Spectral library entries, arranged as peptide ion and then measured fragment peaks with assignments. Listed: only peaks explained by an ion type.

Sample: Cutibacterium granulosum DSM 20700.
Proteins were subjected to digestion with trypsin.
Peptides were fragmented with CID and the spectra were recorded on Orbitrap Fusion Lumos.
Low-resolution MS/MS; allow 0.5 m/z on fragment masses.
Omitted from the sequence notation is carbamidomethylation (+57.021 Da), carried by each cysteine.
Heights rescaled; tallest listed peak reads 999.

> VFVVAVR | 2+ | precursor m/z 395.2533
120.11 36 immonium F
175.13 25 y1
219.16 324 a2
247.11 481 b2
274.24 33 y2
345.26 105 y3
346.20 186 b3
444.31 340 y4
516.35 42 b5
525.41 22 y5-H2O
543.39 999 y5
544.37 224 y5 13C
690.40 46 y6
691.49 12 y6 13C
Certainty: 0.99